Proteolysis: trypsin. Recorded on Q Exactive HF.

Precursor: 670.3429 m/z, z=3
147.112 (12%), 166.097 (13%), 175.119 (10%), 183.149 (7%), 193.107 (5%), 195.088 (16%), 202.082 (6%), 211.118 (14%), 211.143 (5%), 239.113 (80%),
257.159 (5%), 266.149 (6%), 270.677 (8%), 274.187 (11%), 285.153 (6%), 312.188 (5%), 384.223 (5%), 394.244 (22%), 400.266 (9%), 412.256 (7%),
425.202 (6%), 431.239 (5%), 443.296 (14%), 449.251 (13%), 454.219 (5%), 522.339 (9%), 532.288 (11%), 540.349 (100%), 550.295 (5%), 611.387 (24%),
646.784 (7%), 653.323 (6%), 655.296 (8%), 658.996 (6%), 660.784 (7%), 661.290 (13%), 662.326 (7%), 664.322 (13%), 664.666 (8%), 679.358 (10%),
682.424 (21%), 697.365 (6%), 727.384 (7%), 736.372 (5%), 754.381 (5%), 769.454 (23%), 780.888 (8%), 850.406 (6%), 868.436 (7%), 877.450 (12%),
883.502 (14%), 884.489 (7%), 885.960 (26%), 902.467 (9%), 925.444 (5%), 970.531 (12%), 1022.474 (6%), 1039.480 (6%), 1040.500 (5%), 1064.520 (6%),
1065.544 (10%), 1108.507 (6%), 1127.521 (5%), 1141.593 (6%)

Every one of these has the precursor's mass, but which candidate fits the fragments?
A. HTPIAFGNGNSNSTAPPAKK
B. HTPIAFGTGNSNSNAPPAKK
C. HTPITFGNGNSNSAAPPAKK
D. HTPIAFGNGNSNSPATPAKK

C; HTPITFGNGNSNSAAPPAKK.

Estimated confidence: confident, 99%
Annotation:
- y1, 147.112
- y4, 443.296
- y5, 540.349
- y5^2, 270.677
- y6, 611.387
- y7, 682.424
- y8, 769.454
- y9, 883.502
- y10, 970.531
- y12, 1141.593
- y16^2, 780.888
- y18^2, 885.960
- b2, 239.113
- b4, 449.251
- b5, 550.295
- b6, 697.365
- b7, 754.381
- b8, 868.436
- b9, 925.444
- b10, 1039.480
- y18-17^2, 877.450
- b4-18, 431.239
- b5-18, 532.288
- b6-18, 679.358
- b7-18, 736.372
- b8-18, 850.406
- b9-18^2, 454.219
- b10-17, 1022.474
- b11-18, 1108.507
- b13-18^2, 655.296
- a2, 211.118
- parent-17^3, 664.666
- int. PI-28, 183.149
- int. NS, 202.082
- int. PI, 211.143
- int. APP, 266.149
- int. PPAK, 394.244